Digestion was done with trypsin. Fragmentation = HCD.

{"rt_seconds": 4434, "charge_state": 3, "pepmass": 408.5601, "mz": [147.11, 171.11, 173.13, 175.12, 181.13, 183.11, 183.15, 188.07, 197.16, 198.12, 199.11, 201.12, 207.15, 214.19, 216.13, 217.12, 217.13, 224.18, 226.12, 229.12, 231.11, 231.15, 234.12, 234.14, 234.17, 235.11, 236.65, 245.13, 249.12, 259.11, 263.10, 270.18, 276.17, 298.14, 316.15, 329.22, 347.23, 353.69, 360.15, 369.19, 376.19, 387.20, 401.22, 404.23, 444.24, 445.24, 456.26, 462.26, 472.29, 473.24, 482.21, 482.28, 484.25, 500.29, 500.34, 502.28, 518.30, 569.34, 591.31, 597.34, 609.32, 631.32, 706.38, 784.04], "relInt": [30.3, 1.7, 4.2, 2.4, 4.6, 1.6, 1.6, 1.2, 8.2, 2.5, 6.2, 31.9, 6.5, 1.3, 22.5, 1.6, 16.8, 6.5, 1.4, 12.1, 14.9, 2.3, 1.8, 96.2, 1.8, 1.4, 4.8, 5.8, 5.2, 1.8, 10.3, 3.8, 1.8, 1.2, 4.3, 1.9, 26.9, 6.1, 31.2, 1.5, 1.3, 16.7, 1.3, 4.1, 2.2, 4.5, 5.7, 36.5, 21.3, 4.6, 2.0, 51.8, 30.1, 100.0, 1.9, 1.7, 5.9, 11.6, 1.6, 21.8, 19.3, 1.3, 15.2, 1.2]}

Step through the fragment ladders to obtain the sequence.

Precursor m/z = 408.5601, charge = 3+, neutral mass = 1222.658 Da.

From a start of water plus a proton (19.018), the y ions read from the C-terminal end:
y1 147.11: +128.09 = K
y2 234.14: +87.03 = S
y3 347.23: +113.09 = L/I
y4 462.26: +115.03 = D
y5 609.32: +147.06 = F
y6 706.38: +97.06 = P
The last y ion falls 517.29 short of MH+, which corresponds to an unread stretch

Together the steps give <517.29>PFDLSK, with each open stretch written as its mass. Read L as L or I.

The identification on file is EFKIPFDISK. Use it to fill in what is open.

517.29 Da is EFKI, whose residues add up to 517.290.
The whole peptide comes to 1222.660 Da, against 1222.658 measured.

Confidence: near certain, 99%
Identified fragments: 147.11 is y_1 +K | 234.14 is y_2 +S | 347.23 is y_3 +I | 462.26 is y_4 +D | 609.32 is y_5 +F | 706.38 is y_6 +P | 353.69 is y_6^2+ | 518.30 is b_4 | 216.13 is y_2-18 | 217.12 is y_2-17 | 329.22 is y_3-18 | 444.24 is y_4-18 | 591.31 is y_5-18 | 259.11 is b_2-18 | 387.20 is b_3-18 | 500.29 is b_4-18 | 597.34 is b_5-18 | 249.12 is a_2 | 173.13 is internal-IS-28 | 183.11 is internal-IS-18 | 201.12 is internal-IS | 217.13 is internal-PF-28 | 229.12 is internal-DI | 235.11 is internal-FD-28 | 245.13 is internal-PF | 263.10 is internal-FD | 276.17 is internal-FK | 298.14 is internal-DIS-18 | 316.15 is internal-DIS | 360.15 is internal-PFD | 376.19 is internal-FDI | 473.24 is internal-IPFD